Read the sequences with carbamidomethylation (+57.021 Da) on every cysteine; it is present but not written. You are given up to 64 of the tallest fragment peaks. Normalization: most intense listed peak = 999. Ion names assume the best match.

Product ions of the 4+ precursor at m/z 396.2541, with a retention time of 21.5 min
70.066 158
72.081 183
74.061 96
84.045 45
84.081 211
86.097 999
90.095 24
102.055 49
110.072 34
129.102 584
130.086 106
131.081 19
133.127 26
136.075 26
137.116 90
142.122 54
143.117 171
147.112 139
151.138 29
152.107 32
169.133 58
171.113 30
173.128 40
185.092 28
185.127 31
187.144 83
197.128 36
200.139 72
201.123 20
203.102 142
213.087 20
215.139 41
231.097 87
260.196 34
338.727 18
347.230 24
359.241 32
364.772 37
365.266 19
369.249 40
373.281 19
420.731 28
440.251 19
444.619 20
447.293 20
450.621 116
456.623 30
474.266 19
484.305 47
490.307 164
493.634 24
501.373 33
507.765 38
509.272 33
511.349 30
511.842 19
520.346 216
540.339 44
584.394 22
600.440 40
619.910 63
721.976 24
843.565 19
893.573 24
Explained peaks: 147.112 -> y1 +K; 74.061 -> y1^2; 260.196 -> y2 +I; 373.281 -> y3 +L; 187.144 -> y3^2; 501.373 -> y4 +K; 600.440 -> y5 +V; 364.772 -> y6^2 +K; 843.565 -> y7 +D; 520.346 -> y9^2 +PV; 347.230 -> y9^3; 584.394 -> y10^2 +K; 619.910 -> y11^2 +A; 456.623 -> y12^3 +E; 490.307 -> y13^3 +T; 215.139 -> b2 +LT; 129.102 -> y1-H2O; 130.086 -> y1-NH3; 511.349 -> y9-H2O^2; 197.128 -> b2-H2O; 200.139 -> int AK; 203.102 -> int TE-CO; 213.087 -> int TE-H2O; 231.097 -> int TE; 440.251 -> int KPVD; 70.066 -> Imm-P; 72.081 -> Imm-V; 84.045 -> Imm-E-H2O; 84.081 -> Imm-K-NH3; 86.097 -> Imm-L/I; 102.055 -> Imm-E
ID: LTEAKPVDKVKLIK, probability 99%
Calculated monoisotopic mass: 1580.9865 Da
Error: +0.5 ppm
Share of listed intensity explained: 75%
Species: Homo sapiens
Observed mass: 1580.987 Da
Order taken from the database: P6-V7

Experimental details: The biological source of the sample is Homo sapiens. Experimental condition: strain: U2OS; material: cells; method: SILAC labelling, Q Exactive. Protease for the digest: trypsin. The fragmentation method was HCD.